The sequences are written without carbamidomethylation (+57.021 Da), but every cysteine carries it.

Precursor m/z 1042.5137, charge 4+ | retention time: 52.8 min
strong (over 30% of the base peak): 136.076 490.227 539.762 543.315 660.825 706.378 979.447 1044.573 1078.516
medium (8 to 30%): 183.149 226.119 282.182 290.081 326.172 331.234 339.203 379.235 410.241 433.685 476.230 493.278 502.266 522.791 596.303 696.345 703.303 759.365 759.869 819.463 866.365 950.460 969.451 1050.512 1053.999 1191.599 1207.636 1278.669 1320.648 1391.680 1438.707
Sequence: M[Oxidation]HRFDYIVIEASGICEPAPIAQTICAYPQIYPDLAK (fairly confident)
Formula: C188H288N46O55S3
Calculated mass: 4166.0315 Da
Mass error: -1.4 ppm
Explained intensity: 92%
Cleavages seen: 16 of 35
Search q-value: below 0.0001
Order not shown by the fragments: M1-D5, S12-E16, P17-I24, P28-Q29, P32-D33, L34-K36
Identified fragments: y9 1044.573, y5 543.315, b8++ 539.762, b8 1078.516, b10++ 660.825, y6 706.378, b7++ 490.227, b7 979.447, immonium Y 136.076, internal PQI 339.203, b9 1191.599, internal PQ 226.119, b11++ 696.345, y10 1207.636, y7 819.463, y12 1438.707, b9++ 596.303, b13-H2O++ isotope 759.869, y9++ 522.791, b10 1320.648, b13-H2O++ 759.365, internal YPQI 502.266, b6 866.365, y11 1278.669, internal PIAQ 410.241, y3 331.234, internal CE 290.081, internal API 282.182, b16++ 969.451, internal PDL 326.172, internal PAPI 379.235, b5 703.303, b6++ 433.685, b11 1391.680

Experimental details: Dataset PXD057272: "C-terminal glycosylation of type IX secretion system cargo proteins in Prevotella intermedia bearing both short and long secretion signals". The material is from Prevotella intermedia ATCC 25611 = DSM 20706. Experimental condition: strain: ATCC 25611; medium: brain-heart infusion and tryptic soy broth with hemin, vitamin K and cysteine; time: 24 h growth. The proteins had been digested by trypsin. The instrument in this experiment was Orbitrap Fusion Lumos.